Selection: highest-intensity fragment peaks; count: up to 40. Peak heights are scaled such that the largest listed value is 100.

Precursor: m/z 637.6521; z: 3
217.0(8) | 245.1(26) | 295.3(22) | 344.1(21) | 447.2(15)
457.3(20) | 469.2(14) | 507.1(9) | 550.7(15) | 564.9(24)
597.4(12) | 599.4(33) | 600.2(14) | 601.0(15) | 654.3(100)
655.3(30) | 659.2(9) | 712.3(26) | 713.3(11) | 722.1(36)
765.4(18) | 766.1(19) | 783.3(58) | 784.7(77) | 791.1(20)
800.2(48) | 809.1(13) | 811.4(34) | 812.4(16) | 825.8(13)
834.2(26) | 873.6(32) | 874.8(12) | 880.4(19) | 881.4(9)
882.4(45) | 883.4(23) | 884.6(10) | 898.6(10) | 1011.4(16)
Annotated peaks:
a_2+: 217.0
b_2+: 245.1
y_2+: 295.3
b_3+: 344.1
b_4+: 457.3
y_4+: 469.2
y_9++: 507.1
y_10++: 550.7
b_11++: 564.9
y_5+: 597.4
b_6+: 599.4
y_6+: 654.3
y_6+ isotope: 655.3
b_7+: 712.3
b_7+ isotope: 713.3
b_14++: 722.1
b_15++ or y_7-H2O+: 765.4
y_7+: 783.3
y_15++: 784.7
b_16++: 809.1
b_8+: 811.4
b_8+ isotope: 812.4
y_16++: 834.2
b_17-H2O++: 873.6
b_9-H2O+: 880.4
b_9-H2O+ isotope: 881.4
y_8+: 882.4
y_8+ isotope: 883.4
y_17++ or b_9+: 898.6
Best hit: DEVIAALVSMVEGKSSFE - 0.99
Mods: none
Precursor mass error: +0.1 ppm
Bonds covered: 13 of 17
Organism: Schizosaccharomyces pombe
Neutral mass: 1909.934 Da
Stretches of unproven order: D1-E2, F17-E18

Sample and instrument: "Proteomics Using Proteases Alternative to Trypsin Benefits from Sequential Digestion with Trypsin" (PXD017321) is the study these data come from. Taxonomy: Schizosaccharomyces pombe OY26. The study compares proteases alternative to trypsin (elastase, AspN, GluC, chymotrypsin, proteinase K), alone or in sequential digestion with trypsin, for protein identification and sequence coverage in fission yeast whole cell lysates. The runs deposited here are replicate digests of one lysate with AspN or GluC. Recorded for this sample: strain: oy26; material: whole cell lysate; extract: in-gel digest with AspN. Proteolysis was carried out with Asp-N. Acquisition details: instrument LTQ Orbitrap Elite, fragmentation CID. MS2 resolution: low (0.5 m/z tolerance).